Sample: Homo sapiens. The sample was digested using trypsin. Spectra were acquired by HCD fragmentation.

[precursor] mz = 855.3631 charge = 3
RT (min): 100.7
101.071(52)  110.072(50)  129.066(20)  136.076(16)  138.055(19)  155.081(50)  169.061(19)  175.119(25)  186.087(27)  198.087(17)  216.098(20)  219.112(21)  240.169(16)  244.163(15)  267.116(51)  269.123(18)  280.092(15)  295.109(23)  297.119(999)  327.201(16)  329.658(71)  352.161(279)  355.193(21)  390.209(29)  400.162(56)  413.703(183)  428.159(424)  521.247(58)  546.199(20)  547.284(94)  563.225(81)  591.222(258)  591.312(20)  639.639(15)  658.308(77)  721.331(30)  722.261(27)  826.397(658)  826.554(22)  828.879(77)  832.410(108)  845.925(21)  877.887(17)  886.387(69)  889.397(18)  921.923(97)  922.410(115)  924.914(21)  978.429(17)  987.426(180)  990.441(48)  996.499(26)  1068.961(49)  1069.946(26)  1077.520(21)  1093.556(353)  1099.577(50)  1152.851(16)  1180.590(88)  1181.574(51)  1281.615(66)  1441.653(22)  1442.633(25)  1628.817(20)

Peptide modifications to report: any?
Yes: cyclisation to pyroglutamate on the N-terminus and carbamidomethylation on C11.

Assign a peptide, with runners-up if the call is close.
(pyro)-QGQMYMADSQC(cam)TSPGIPAHMQSR
How sure: near certain

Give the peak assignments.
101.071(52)[immonium Q]  110.072(50)[immonium H]  129.066(20)[?]  136.076(16)[immonium Y]  138.055(19)[?]  155.081(50)[int. PG]  169.061(19)[b2]  175.119(25)[y1]  186.087(27)[int. GQ]  198.087(17)[int. SQ-H2O]  216.098(20)[int. SQ]  219.112(21)[?]  240.169(16)[?]  244.163(15)[?]  267.116(51)[int. MY-CO]  269.123(18)[a3]  280.092(15)[b3-NH3]  295.109(23)[int. MY]  297.119(999)[b3]  327.201(16)[?]  329.658(71)[y5 2+]  352.161(279)[?]  355.193(21)[?]  390.209(29)[y3]  400.162(56)[a4]  413.703(183)[y7 2+]  428.159(424)[b4]  521.247(58)[y4]  546.199(20)[?]  547.284(94)[y10 2+]  563.225(81)[a5]  591.222(258)[b5]  591.312(20)[?]  639.639(15)[?]  658.308(77)[y5]  721.331(30)[y13 2+]  722.261(27)[b6]  826.397(658)[y7]  826.554(22)[?]  828.879(77)[y15 2+]  832.410(108)[?]  845.925(21)[?]  877.887(17)[y16-NH3 2+]  886.387(69)[y16 2+]  889.397(18)[?]  921.923(97)[y17 2+]  922.410(115)[?]  924.914(21)[?]  978.429(17)[y18-H2O 2+]  987.426(180)[y18 2+]  990.441(48)[?]  996.499(26)[y9]  1068.961(49)[y19 2+]  1069.946(26)[?]  1077.520(21)[?]  1093.556(353)[y10]  1099.577(50)[?]  1152.851(16)[?]  1180.590(88)[y11]  1181.574(51)[?]  1281.615(66)[?]  1441.653(22)[y13]  1442.633(25)[?]  1628.817(20)[?]

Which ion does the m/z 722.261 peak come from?
m/z 722.261 is labelled b6, which refers to the first 6 residues (QGQMYM), charge 1+.